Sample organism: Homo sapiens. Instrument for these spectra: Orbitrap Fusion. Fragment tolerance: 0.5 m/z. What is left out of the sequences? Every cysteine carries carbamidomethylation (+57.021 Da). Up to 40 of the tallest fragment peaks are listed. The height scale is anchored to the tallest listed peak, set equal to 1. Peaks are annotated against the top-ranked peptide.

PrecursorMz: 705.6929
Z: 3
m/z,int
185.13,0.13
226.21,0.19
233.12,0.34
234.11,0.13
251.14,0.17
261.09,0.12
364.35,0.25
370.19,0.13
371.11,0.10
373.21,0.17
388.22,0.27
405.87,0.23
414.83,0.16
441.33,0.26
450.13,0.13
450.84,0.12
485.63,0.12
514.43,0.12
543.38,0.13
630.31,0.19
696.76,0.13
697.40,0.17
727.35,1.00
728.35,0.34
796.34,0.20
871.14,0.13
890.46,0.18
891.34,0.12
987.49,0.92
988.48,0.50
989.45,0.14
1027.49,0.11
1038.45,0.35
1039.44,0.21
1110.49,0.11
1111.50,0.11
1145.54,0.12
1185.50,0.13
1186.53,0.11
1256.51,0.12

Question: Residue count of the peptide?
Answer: Length: 21 residues.

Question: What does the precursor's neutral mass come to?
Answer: 2114.057 Da [(m/z − 1.00728) × 3].

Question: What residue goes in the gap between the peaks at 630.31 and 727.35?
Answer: The gap amounts to 97.04; the matching residue is proline (P) at residue mass 97.05.

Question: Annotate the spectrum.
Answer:
- y1 +R[Label:13C(6)15N(4)], 185.13
- y5, 543.38
- y6 +S, 630.31
- y7 +P, 727.35
- y7 2+, 364.35
- y8 +Y, 890.46
- y9 +P, 987.49
- y11 +GT, 1145.54
- b2 +LH, 251.14
- b3 +H, 388.22
- b8 2+, 414.83
- b9 2+ +A, 450.13
- b10 2+ +A, 485.63
- b11 +G, 1027.49
- b11 2+, 514.43
- b2-H2O, 233.12
- b3-H2O, 370.19
- y7 isotope, 728.35
- y8 isotope, 891.34
- y9 isotope, 988.48

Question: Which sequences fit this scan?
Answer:
1. LHHPAQGSAAGTPYPSSASLR[Label:13C(6)15N(4)]	99%

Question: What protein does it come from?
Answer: Protein diaphanous homolog 3 (DIAPH3, Q9NSV4), residues 8 to 28.

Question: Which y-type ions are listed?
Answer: y1, y5, y6, y7, y8, y9 and y11.

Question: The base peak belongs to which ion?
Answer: m/z 727.35 represents y7, namely the last 7 residues (PSSASLR), charge 1+.